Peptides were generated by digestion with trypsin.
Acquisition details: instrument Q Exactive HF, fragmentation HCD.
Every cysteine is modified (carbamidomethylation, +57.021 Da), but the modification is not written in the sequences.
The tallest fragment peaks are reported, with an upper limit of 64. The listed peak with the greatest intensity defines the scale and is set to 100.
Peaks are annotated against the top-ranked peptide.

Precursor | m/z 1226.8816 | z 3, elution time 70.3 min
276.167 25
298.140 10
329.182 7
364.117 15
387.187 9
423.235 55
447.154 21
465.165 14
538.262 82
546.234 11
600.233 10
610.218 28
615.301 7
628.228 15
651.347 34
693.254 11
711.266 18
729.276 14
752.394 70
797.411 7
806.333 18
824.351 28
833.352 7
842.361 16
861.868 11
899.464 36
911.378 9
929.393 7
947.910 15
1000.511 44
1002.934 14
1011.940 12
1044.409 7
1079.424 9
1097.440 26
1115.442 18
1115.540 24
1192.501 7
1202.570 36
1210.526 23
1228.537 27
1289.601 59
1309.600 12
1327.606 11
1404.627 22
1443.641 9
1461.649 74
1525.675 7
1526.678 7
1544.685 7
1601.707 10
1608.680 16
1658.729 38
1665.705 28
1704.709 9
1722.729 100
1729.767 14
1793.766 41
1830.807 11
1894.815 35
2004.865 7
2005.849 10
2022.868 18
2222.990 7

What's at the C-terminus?
It is arginine (R).

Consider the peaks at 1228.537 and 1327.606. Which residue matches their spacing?
The gap amounts to 99.069; the matching residue is valine (V) at residue mass 99.068.

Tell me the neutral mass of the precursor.
In daltons, 3677.623, from (m/z − 1.00728) × 3.

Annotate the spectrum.
276.167 [y2 +TR], 423.235 [y3 +F], 538.262 [y4 +D], 651.347 [y5 +L], 752.394 [y6 +T], 899.464 [y7 +F], 1000.511 [y8 +T], 1115.540 [y9 +D], 1202.570 [y10 +S], 1289.601 [y11 +S], 1404.627 [y12 +D], 1461.649 [y13 +G], 1608.680 [y14 +M[+15.9949]], 1665.705 [y15 +G], 833.352 [y15^2+], 1722.729 [y16 +G], 861.868 [y16^2+], 1793.766 [y17 +A], 1894.815 [y18 +T], 947.910 [y18^2+], 2022.868 [y19 +Q], 1011.940 [y19^2+], 2222.990 [y21 +SI], 364.117 [b3 +SEM[+15.9949]], 465.165 [b4 +T], 628.228 [b5 +Y], 729.276 [b6 +T], 842.361 [b7 +L], 929.393 [b8 +S], 1228.537 [b11 +DAI], 1327.606 [b12 +V], 1443.641 [y13-H2O], 1544.685 [y14-CH4SO], 1601.707 [y15-CH4SO], 1658.729 [y16-CH4SO], 1704.709 [y16-H2O], 1729.767 [y17-CH4SO], 1830.807 [y18-CH4SO], 2004.865 [y19-H2O], 2005.849 [y19-NH3], 1002.934 [y19-H2O^2+], 447.154 [b4-H2O], 610.218 [b5-H2O], 711.266 [b6-H2O], 824.351 [b7-H2O], 911.378 [b8-H2O], 1097.440 [b10-H2O], 1210.526 [b11-H2O], 1309.600 [b12-H2O], 1525.675 [b14-H2O], 600.233 [a5], 329.182 [int(SIQ)], 387.187 [int(LSDA)], 1526.678 [b14-H2O isotope]

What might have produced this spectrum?
SEM[+15.9949]TYTLSDAIVESIQTAGGM[+15.9949]GDSSDTFTLDFTR
Certainty: 99%

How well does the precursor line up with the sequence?
With a calculated m/z of 1226.8818, the error comes to -0.2 ppm.